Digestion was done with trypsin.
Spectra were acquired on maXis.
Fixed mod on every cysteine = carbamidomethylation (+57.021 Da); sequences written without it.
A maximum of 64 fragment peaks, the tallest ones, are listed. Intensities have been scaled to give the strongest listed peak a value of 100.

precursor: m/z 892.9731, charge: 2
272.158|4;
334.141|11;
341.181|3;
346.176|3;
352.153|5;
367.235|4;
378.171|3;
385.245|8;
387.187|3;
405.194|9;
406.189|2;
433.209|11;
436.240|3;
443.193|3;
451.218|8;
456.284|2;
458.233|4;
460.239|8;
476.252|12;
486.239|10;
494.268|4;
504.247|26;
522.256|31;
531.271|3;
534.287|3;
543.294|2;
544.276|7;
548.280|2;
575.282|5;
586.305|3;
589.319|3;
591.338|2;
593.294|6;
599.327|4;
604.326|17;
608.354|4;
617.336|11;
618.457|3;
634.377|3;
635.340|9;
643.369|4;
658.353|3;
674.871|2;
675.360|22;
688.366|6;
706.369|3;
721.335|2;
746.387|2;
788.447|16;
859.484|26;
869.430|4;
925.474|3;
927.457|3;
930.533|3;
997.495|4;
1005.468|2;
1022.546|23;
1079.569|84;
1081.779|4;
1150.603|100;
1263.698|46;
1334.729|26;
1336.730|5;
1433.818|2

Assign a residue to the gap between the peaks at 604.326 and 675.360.
They sit 71.034 apart, and that matches alanine (A) (residue mass 71.037).

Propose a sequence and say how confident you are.
SYTVAIAGYALAQMGRL
Conf.: 0.99
Alternative assignments: n/a

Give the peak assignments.
334.141 -> b3-H2O, 352.153 -> b3, 385.245 -> internal TVAI, 433.209 -> b4-H2O, 451.218 -> b4, 504.247 -> b5-H2O, 522.256 -> b5, 604.326 -> y5, 617.336 -> b6-H2O, 635.340 -> b6, 675.360 -> y6, 688.366 -> b7-H2O, 706.369 -> b7, 788.447 -> y7, 859.484 -> y8, 997.495 -> b10, 1022.546 -> y9, 1079.569 -> y10, 1150.603 -> y11, 1263.698 -> y12, 1334.729 -> y13

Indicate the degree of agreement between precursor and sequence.
The expected m/z is 892.9718, making the error +1.4 ppm.